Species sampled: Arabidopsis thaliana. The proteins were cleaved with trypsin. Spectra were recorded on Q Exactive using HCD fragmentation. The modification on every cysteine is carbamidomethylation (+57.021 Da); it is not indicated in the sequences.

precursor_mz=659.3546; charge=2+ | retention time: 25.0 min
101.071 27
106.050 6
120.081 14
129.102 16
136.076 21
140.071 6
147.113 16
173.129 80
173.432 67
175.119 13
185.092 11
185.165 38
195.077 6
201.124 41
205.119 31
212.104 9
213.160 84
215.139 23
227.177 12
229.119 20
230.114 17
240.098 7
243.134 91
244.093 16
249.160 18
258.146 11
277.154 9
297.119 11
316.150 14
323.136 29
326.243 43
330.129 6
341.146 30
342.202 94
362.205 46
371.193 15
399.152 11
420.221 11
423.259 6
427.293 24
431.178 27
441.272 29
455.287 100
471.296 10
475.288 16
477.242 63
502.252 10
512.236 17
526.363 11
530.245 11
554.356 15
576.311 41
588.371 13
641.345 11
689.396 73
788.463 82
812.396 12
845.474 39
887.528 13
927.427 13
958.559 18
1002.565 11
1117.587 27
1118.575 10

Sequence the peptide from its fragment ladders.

A precursor at m/z 659.3546 with charge 2+ means a neutral mass of 1316.695 Da.

The y ladder begins at 19.018 (water plus a proton) and is read from the C-terminus:
y1 175.119: +156.101 = R
y ion 420.221: +245.102 = maybe M + N; order not shown
y ion 477.242: +57.021 = G
y ion 576.311: +99.069 = V
y ion 689.396: +113.085 = L/I
y ion 788.463: +99.067 = V
y ion 887.528: +99.065 = V
y ion 1002.565: +115.037 = D
y ion 1117.587: +115.022 = D
Remaining mass between the last y ion and MH+: 200.11 = maybe L/I + S, or T + V; order not shown

b ions: N-terminus first, starting mass one proton (1.007):
b2 201.124: +200.117 = maybe L/I + S, or T + V; order not shown
b3 316.150: +115.026 = D
b4 431.178: +115.028 = D
b5 530.245: +99.067 = V

Putting the steps together: (200.117 Da)DDVVLVG(245.102 Da)R. This is not a full sequence. Each L may be isoleucine.

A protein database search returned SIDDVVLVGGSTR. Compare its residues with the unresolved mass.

SI weighs 200.116, for the gap of 200.117.
GST weighs 245.101, for the gap of 245.102.
Its calculated mass is 1316.694 Da, and the precursor gives 1316.695.

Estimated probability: 99%
Fragment assignments:
m/z 175.12: y1
m/z 420.22: y4
m/z 477.24: y5
m/z 576.31: y6
m/z 689.40: y7
m/z 788.46: y8
m/z 887.53: y9
m/z 1002.57: y10
m/z 1117.59: y11
m/z 201.12: b2
m/z 316.15: b3
m/z 431.18: b4
m/z 530.25: b5
m/z 512.24: b5-H2O
m/z 173.13: a2
m/z 502.25: a5
m/z 330.13: internal-DDV